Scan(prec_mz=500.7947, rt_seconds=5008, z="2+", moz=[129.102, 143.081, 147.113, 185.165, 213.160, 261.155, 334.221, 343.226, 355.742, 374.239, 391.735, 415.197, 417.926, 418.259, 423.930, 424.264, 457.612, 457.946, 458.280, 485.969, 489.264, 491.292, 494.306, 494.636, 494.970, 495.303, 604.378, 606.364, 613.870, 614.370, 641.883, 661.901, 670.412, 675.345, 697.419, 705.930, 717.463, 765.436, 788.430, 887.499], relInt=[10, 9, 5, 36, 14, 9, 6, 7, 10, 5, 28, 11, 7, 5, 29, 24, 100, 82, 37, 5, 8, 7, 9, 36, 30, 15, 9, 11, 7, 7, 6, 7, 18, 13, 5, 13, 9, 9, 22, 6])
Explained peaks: {"185.165": "a2", "788.430": "y6", "213.160": "b2", "675.345": "y5", "129.102": "y1-H2O", "261.155": "y2", "489.264": "y4", "887.499": "y7", "374.239": "y3", "147.113": "y1"}
Top candidate: IVLWDLNK (prob. 99%)
Modified residues: none; Chemical formula: C48H77N11O12; Monoisotopic mass: 999.5753 Da; Error: -0.5 ppm; Share of listed intensity explained: 19%; Bonds covered: 7 of 7; Protein's organism: Trichoplusia ni; Neutral mass: 999.575 Da; Order not fixed by the main ion series: none

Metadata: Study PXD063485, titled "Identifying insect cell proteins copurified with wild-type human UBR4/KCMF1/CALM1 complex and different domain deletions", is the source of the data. The sample was obtained from Trichoplusia ni. Sample details: strain: High Five cells; material: purified recombinant human UBR4/KCMF1/CALM1 complex with copurified insect proteins; extract: HisTrap affinity and size-exclusion purification. Enzyme: trypsin. The instrument was Orbitrap Exploris 480, and the fragmentation method was HCD.